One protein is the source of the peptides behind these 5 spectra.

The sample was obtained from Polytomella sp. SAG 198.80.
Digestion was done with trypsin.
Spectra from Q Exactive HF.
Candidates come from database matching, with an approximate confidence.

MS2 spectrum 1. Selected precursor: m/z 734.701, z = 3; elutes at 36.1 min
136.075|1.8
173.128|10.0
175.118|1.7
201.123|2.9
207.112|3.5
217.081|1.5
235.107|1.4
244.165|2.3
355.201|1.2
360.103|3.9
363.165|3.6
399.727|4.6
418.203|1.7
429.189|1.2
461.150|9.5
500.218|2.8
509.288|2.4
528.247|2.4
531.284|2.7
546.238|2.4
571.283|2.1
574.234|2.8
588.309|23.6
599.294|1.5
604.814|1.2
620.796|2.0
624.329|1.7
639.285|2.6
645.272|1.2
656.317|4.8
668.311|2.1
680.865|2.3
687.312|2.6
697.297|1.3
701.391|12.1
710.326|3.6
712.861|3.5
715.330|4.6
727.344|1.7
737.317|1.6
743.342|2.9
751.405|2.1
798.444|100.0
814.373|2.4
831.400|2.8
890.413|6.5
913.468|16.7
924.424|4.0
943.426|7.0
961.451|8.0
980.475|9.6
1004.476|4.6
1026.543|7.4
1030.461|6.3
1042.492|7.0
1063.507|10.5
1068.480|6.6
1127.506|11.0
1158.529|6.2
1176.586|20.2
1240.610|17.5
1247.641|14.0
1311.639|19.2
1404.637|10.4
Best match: AYQVSGHFASQLDPLGLQDR [very strong, 99%]
Fragment annotation: 175.12 y1; 418.20 y3; 531.28 y4; 588.31 y5; 701.39 y6; 798.44 y7; 399.73 y7^2+; 913.47 y8; 235.11 b2; 363.17 b3; 743.34 b7; 890.41 b8; 961.45 b9; 1404.64 b13; 571.28 y5-17; 1030.46 b10-18; 1158.53 b11-18; 207.11 a2; 429.19 int(SGHF); 624.33 int(PLGLQD); 136.08 immonium Y

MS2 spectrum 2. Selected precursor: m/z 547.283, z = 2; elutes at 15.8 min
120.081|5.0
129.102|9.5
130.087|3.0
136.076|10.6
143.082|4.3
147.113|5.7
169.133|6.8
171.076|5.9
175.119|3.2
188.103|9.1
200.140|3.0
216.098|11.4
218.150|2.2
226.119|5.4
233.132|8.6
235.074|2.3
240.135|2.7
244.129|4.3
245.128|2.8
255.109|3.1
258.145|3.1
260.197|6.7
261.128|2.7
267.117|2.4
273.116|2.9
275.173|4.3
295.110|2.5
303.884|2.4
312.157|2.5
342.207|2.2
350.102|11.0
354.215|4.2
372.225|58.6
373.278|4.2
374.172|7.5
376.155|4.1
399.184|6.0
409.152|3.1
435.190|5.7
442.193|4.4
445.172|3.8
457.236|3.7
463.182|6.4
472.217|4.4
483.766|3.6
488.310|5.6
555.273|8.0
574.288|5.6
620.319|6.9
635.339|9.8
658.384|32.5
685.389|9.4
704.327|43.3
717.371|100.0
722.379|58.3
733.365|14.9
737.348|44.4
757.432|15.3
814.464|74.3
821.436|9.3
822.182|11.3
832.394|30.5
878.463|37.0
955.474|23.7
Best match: NTGVSM(+15.99)DILK [very strong, 99%]
Fragment annotation: 147.11 y1; 260.20 y2; 373.28 y3; 488.31 y4; 635.34 y5; 722.38 y6; 821.44 y7; 878.46 y8; 216.10 b2; 273.12 b3; 129.10 y1-18; 130.09 y1-17; 814.46 y8-64; 255.11 b3-18; 442.19 b5-17; 188.10 a2; 245.13 a3; 226.12 int(GVS-18); 240.14 int(TGV-18); 244.13 int(GVS); 258.15 int(TGV); 350.10 int(SM(+15.99)D); 376.16 int(M(+15.99)DI); 463.18 int(SM(+15.99)DI)
Likely also present: SDKPFEPVYSDPGAK/3 at m/z 546.27, with 218.15 y2; 275.17 y3; 372.23 y4; 704.33 b6; 737.35 y7

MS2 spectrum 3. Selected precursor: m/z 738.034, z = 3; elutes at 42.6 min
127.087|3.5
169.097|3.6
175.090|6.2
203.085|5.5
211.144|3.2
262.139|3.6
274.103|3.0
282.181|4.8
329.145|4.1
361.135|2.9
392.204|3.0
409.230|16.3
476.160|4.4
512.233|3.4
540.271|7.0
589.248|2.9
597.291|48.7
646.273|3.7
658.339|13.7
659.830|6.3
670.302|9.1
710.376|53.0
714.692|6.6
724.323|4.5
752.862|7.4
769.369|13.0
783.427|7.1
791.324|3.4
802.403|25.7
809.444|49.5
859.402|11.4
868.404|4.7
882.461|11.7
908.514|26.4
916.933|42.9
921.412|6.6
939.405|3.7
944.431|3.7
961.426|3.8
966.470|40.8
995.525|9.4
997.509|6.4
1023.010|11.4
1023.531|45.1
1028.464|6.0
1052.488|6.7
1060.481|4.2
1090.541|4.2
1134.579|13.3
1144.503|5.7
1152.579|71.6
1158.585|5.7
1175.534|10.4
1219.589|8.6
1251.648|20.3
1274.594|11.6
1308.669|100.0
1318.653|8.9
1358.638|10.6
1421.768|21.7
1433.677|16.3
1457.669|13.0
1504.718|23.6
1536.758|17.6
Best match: AMIDSSADLGVEDVVIGMPHR [strong, 90%]
Fragment annotation: 409.23 y3; 540.27 y4; 597.29 y5; 710.38 y6; 809.44 y7; 908.51 y8; 1023.53 y9; 1152.58 y10; 1251.65 y11; 1308.67 y12; 203.09 b2; 791.32 b8; 961.43 b10; 392.20 y3-17; 1134.58 y10-18; 175.09 a2; 274.10 int(SAD); 361.14 int(DSSA)
Likely also present: APLVNDVADVEREFPGELDK/3 at m/z 738.38, with 169.10 b2; 262.14 y2; 282.18 b3; 658.34 y6; 1219.59 y10; 1318.65 y11; 1504.72 y13

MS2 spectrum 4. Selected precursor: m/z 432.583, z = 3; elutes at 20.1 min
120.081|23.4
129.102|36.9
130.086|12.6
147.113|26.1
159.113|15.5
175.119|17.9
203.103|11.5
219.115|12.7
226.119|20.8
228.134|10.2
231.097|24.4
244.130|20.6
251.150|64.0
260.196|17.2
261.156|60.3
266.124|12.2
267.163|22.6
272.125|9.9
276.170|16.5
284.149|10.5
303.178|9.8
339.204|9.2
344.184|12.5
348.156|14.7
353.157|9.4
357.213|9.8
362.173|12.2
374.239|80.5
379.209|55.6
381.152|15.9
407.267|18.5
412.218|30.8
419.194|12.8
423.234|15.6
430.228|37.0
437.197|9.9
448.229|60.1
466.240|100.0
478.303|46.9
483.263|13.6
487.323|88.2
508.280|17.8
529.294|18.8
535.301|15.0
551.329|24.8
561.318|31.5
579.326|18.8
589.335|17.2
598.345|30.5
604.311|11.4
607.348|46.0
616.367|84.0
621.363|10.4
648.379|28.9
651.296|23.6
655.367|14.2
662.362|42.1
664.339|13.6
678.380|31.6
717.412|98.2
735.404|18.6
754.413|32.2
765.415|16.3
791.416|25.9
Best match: IHQSITEILNK [very strong, 99%]
Fragment annotation: 147.11 y1; 261.16 y2; 374.24 y3; 487.32 y4; 616.37 y5; 717.41 y6; 251.15 b2; 379.21 b3; 466.24 b4; 579.33 b5; 129.10 y1-18; 130.09 y1-17; 244.13 y2-17; 357.21 y3-17; 448.23 b4-18; 561.32 b5-18; 662.36 b6-18; 551.33 a5; 203.10 int(TE-28); 228.13 int(LN); 231.10 int(TE); 266.12 int(HQ); 344.18 int(ITE); 353.16 int(HQS); 430.23 int(QSIT)

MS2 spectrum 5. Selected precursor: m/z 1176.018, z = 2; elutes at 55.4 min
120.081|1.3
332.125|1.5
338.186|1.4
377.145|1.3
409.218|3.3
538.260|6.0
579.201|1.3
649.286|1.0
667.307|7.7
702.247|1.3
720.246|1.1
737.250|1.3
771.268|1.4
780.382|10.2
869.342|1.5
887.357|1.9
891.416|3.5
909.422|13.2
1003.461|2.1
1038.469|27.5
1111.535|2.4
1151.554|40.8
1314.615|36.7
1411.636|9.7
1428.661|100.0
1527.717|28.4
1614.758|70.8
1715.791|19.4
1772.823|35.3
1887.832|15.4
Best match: DSFNDGTSVNYLEELEEAYR [very strong, 99%]
Fragment annotation: 338.19 y2; 409.22 y3; 538.26 y4; 667.31 y5; 780.38 y6; 909.42 y7; 1038.47 y8; 1151.55 y9; 1314.62 y10; 1428.66 y11; 1527.72 y12; 1614.76 y13; 1715.79 y14; 1772.82 y15; 1887.83 y16; 579.20 b5; 649.29 y5-18; 891.42 y7-18; 1411.64 y11-17; 332.13 b3-18; 720.25 b7-17; 377.15 int(FND); 120.08 immonium F

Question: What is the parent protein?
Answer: 2-oxoglutarate dehydrogenase, mitochondrial (PPAR00522_LOCUS21743, A0A7S0YTI5, Polytomella parva).

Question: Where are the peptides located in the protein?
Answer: DSFNDGTSVNYLEELEEAYR (42-61), AYQVSGHFASQLDPLGLQDR (125-144), AMIDSSADLGVEDVVIGMPHR (275-295), IHQSITEILNK (544-554), NTGVSMDILK (588-597).

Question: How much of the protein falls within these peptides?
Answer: Covered: 82 of 1027 residues = 8%.